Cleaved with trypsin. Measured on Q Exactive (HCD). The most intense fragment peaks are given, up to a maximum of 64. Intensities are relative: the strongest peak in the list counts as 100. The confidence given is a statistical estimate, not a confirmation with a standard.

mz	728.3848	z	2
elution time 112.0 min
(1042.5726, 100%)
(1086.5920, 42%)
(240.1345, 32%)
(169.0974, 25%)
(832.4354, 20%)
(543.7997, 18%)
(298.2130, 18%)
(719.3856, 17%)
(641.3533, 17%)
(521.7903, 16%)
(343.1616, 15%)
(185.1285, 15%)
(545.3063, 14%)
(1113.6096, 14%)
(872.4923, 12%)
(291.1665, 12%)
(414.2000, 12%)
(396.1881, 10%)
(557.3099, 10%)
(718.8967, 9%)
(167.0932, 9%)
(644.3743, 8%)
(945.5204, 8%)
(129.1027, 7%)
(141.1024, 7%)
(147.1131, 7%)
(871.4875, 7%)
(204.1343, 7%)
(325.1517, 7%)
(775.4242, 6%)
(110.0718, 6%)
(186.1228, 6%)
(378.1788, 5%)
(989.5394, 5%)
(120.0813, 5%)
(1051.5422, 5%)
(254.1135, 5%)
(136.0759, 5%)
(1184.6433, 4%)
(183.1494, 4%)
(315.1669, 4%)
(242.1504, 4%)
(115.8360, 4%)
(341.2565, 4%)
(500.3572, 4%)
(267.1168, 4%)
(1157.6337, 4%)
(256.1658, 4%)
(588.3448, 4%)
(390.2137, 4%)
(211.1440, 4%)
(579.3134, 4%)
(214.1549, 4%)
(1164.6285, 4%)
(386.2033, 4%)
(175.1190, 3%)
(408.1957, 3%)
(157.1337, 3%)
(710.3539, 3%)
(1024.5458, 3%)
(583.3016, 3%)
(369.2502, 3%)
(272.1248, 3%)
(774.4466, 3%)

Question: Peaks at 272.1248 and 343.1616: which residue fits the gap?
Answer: The difference is 71.0368, which corresponds to alanine (A), residue mass 71.0371.

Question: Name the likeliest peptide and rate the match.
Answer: SSPAAPLGMVGGGGGLK
Probability correct: 98%
Also possible: none

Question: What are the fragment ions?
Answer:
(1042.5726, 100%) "y12"
(1086.5920, 42%) "unassigned"
(240.1345, 32%) "int. PAA"
(169.0974, 25%) "int. PA"
(832.4354, 20%) "y10"
(543.7997, 18%) "unassigned"
(298.2130, 18%) "unassigned"
(719.3856, 17%) "precursor-18(2+)"
(641.3533, 17%) "y15(2+)"
(521.7903, 16%) "y12(2+)"
(343.1616, 15%) "b4"
(185.1285, 15%) "unassigned"
(545.3063, 14%) "y7"
(1113.6096, 14%) "y13"
(872.4923, 12%) "unassigned"
(291.1665, 12%) "unassigned"
(414.2000, 12%) "b5"
(396.1881, 10%) "b5-18"
(557.3099, 10%) "y13(2+)"
(718.8967, 9%) "unassigned"
(167.0932, 9%) "unassigned"
(644.3743, 8%) "y8"
(945.5204, 8%) "y11"
(129.1027, 7%) "y1-18"
(141.1024, 7%) "int. PA-28"
(147.1131, 7%) "y1"
(871.4875, 7%) "unassigned"
(204.1343, 7%) "unassigned"
(325.1517, 7%) "b4-18"
(775.4242, 6%) "unassigned"
(110.0718, 6%) "unassigned"
(186.1228, 6%) "unassigned"
(378.1788, 5%) "unassigned"
(989.5394, 5%) "unassigned"
(120.0813, 5%) "unassigned"
(1051.5422, 5%) "unassigned"
(254.1135, 5%) "b3-18"
(136.0759, 5%) "unassigned"
(1184.6433, 4%) "y14"
(183.1494, 4%) "int. PL-28"
(315.1669, 4%) "a4"
(242.1504, 4%) "unassigned"
(115.8360, 4%) "unassigned"
(341.2565, 4%) "unassigned"
(500.3572, 4%) "unassigned"
(267.1168, 4%) "unassigned"
(1157.6337, 4%) "unassigned"
(256.1658, 4%) "unassigned"
(588.3448, 4%) "unassigned"
(390.2137, 4%) "unassigned"
(211.1440, 4%) "int. PL"
(579.3134, 4%) "unassigned"
(214.1549, 4%) "unassigned"
(1164.6285, 4%) "unassigned"
(386.2033, 4%) "a5"
(175.1190, 3%) "unassigned"
(408.1957, 3%) "unassigned"
(157.1337, 3%) "unassigned"
(710.3539, 3%) "unassigned"
(1024.5458, 3%) "unassigned"
(583.3016, 3%) "unassigned"
(369.2502, 3%) "unassigned"
(272.1248, 3%) "b3"
(774.4466, 3%) "unassigned"

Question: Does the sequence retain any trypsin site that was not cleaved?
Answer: It has none.